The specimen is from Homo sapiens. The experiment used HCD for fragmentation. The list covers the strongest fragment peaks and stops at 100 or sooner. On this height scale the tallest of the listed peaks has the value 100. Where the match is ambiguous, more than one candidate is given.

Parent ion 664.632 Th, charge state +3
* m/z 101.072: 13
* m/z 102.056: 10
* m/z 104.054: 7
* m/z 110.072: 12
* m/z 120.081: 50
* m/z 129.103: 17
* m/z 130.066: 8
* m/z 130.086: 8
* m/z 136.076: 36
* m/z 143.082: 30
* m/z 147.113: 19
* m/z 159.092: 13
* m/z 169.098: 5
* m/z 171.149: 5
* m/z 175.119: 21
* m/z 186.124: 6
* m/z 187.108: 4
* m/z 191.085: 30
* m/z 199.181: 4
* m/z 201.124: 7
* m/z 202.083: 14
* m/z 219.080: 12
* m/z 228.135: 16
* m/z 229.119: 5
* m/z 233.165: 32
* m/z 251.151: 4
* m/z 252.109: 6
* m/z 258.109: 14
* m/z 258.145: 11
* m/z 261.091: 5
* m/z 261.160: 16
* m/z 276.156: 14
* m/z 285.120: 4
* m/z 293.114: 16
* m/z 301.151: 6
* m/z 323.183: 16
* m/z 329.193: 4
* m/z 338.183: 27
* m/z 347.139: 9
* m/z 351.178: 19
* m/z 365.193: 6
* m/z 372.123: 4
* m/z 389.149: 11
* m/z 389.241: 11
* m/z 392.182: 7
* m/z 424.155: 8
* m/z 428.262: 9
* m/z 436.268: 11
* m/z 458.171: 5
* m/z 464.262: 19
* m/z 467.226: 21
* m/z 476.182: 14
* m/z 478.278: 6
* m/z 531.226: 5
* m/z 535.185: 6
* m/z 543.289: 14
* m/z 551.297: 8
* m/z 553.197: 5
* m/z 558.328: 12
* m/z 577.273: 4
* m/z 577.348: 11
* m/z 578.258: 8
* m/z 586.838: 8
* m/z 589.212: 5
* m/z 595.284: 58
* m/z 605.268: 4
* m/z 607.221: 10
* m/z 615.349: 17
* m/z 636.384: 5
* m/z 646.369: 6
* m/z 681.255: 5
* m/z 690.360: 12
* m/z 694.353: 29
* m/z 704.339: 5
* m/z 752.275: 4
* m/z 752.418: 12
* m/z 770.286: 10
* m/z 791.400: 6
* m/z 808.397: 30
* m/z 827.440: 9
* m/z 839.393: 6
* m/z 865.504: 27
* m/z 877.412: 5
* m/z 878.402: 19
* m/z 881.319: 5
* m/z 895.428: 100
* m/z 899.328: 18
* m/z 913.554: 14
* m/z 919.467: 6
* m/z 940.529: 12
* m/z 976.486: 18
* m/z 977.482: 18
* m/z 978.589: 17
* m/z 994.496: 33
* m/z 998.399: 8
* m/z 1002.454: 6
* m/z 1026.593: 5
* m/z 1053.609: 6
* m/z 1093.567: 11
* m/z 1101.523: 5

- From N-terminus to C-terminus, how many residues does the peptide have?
  16 residues in total.

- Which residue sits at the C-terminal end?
  R = arginine.

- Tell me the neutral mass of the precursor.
  1990.874 Da, the result of (m/z minus 1.00728) times 3.

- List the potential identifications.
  {"SMQEMYEVVSNVQEYR": "99%"}

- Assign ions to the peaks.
  175.12	y1
338.18	y2
467.23	y3
595.28	y4
694.35	y5
808.40	y6
895.43	y7
994.50	y8
1093.57	y9
219.08	b2
347.14	b3
476.18	b4
607.22	b5
770.29	b6
899.33	b7
998.40	b8
577.27	y4-18
578.26	y4-17
877.41	y7-18
878.40	y7-17
976.49	y8-18
458.17	b4-18
589.21	b5-18
752.28	b6-18
881.32	b7-18
191.09	a2
169.10	int VS-18
187.11	int VS
201.12	int EV-28
202.08	int SN
228.14	int VQ
229.12	int EV
258.11	int QE
261.09	int EM
293.11	int YE
301.15	int VSN
389.15	int MQE
392.18	int YEV
424.16	int EMY
553.20	int EMYE
101.07	immonium Q
102.06	immonium E
104.05	immonium M
136.08	immonium Y
977.48	y8-18 isotope

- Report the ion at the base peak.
  mz=895.428; ion=y7; description=the last 7 residues (SNVQEYR), charge 1+

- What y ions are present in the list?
  y1, y2, y3, y4, y5, y6, y7, y8 and y9.

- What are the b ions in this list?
  b2, b3, b4, b5, b6, b7 and b8.